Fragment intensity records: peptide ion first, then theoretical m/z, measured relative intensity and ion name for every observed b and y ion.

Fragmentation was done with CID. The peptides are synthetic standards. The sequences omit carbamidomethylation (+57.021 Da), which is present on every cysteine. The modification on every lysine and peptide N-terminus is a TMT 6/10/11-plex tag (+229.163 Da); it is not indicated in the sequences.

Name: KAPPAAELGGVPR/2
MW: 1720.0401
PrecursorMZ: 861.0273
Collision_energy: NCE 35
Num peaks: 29
272.172 3 y2
371.240 1 y3
428.262 1 y4
485.283 2 y5
497.826 3 b6^2
562.347 15 b7^2
587.428 75 b1
598.367 40 y6
618.889 9 b8^2
647.400 18 b9^2
658.465 50 b2
675.911 55 b10^2
725.445 20 b11^2
727.410 4 y7
755.518 4 b3
773.971 4 b12^2
798.447 6 y8
869.484 3 y9
923.608 4 b5
966.537 12 y10
994.645 4 b6
1063.589 100 y11
1123.688 29 b7
1134.627 60 y12
1236.772 4 b8
1293.793 2 b9
1350.815 5 b10
1449.883 15 b11
1546.936 3 b12

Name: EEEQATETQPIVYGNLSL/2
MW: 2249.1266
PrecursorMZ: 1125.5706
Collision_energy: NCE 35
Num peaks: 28
359.213 3 b1
446.261 4 y4
488.255 5 b2
503.282 3 y5
617.298 4 b3
666.346 16 y6
745.357 6 b4
765.414 12 y7
816.394 7 b5
878.498 11 y8
917.441 15 b6
975.551 100 y9
1046.484 20 b7
1103.609 50 y10
1147.532 13 b8
1204.657 18 y11
1275.590 72 b9
1333.700 6 y12
1372.643 1 b10
1434.747 2 y13
1485.727 13 b11
1505.785 6 y14
1584.795 17 b12
1633.843 5 y15
1747.859 6 b13
1762.886 3 y16
1804.880 2 b14
1891.928 1 y17

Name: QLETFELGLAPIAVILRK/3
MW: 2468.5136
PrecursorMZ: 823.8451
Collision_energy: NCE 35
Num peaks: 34
266.692 11 y2^2
358.229 11 b1
376.276 61 y1
379.776 11 y4^2
471.313 17 b2
521.371 6 y7^2
532.377 11 y2
569.897 44 y8^2
600.355 33 b3
605.416 44 y9^2
645.461 28 y3
661.958 22 y10^2
690.469 56 y11^2
701.403 50 b4
747.011 78 y12^2
811.532 39 y13^2
848.472 22 b5
857.613 11 y5
885.066 28 y14^2
928.651 28 y6
935.590 44 y15^2
977.514 50 b6
1000.111 22 y16^2
1041.735 17 y7
1047.630 44 b17^2
1056.653 50 y17^2
1090.598 22 b7
1138.787 100 y8
1147.620 56 b8
1209.824 22 y9
1260.704 17 b9
1331.741 22 b10
1379.930 39 y11
1493.014 17 y12

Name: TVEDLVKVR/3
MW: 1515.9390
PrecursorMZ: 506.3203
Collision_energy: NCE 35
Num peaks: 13
175.119 5 y1
331.218 1 b1
422.303 100 y5^2
430.286 2 b2
479.816 8 y6^2
544.337 1 y7^2
559.329 4 b3
593.871 3 y8^2
622.387 14 b7^2
631.445 1 y3
671.921 18 b8^2
674.356 41 b4
787.440 3 b5

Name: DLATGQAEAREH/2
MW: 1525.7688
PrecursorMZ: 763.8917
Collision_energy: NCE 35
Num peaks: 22
345.197 43 b1
458.281 22 b2
512.258 61 y4
529.318 26 b3
591.797 13 y11^2
621.836 43 b10^2
630.366 22 b4
641.300 4 y5
686.357 100 b11^2
687.387 17 b5
712.337 9 y6
815.446 17 b6
840.396 4 y7
886.483 13 b7
897.417 17 y8
998.465 26 y9
1015.526 57 b8
1069.502 22 y10
1086.563 9 b9
1182.586 39 y11
1242.664 9 b10
1371.707 61 b11

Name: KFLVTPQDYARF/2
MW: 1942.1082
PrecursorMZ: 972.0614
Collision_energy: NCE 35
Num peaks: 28
322.187 1 y2
393.224 3 y3
556.288 100 y4
572.878 1 b6^2
587.428 50 b1
605.317 1 y10^2
636.908 5 b7^2
671.315 8 y5
678.851 1 y11^2
694.421 44 b8^2
734.497 29 b2
775.953 9 b9^2
799.373 2 y6
811.471 8 b10^2
847.581 48 b3
889.522 69 b11^2
896.426 45 y7
946.649 63 b4
997.474 32 y8
1047.697 52 b5
1096.542 22 y9
1144.749 1 b6
1209.626 24 y10
1272.808 7 b7
1356.695 41 y11
1387.835 94 b8
1550.898 3 b9
1621.935 4 b10

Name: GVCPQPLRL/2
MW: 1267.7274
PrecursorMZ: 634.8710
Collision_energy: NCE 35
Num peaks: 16
287.192 14 b1
288.203 5 y2
386.260 30 b2
401.287 1 y3
442.245 2 y7^2
491.779 2 y8^2
498.340 21 y4
546.291 67 b3
569.324 88 b8^2
643.344 2 b4
723.451 40 y6
771.402 100 b5
868.455 2 b6
883.482 32 y7
981.539 14 b7
982.550 17 y8

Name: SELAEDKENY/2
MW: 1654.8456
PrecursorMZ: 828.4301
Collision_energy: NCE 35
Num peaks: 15
317.202 6 b1
446.245 28 b2
559.329 19 b3
616.350 16 b7^2
630.366 17 b4
680.872 54 b8^2
737.893 100 b9^2
759.409 20 b5
782.425 92 y4
874.436 97 b6
897.452 20 y5
1026.494 14 y6
1097.531 24 y7
1210.615 20 y8
1339.658 6 y9

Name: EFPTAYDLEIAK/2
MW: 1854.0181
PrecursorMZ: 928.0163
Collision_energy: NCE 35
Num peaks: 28
359.213 41 b1
376.276 89 y1
447.313 33 y2
459.279 4 y6^2
506.281 71 b2
540.811 2 y7^2
560.397 39 y3
576.329 9 y8^2
603.334 14 b3
626.853 13 y9^2
675.379 9 y10^2
689.440 26 y4
704.382 25 b4
748.914 18 y11^2
775.419 35 b5
802.524 100 y5
917.551 61 y6
938.482 10 b6
1053.509 99 b7
1080.614 38 y7
1151.651 18 y8
1166.593 11 b8
1252.699 21 y9
1295.636 39 b9
1349.751 95 y10
1408.720 21 b10
1479.757 35 b11
1496.820 25 y11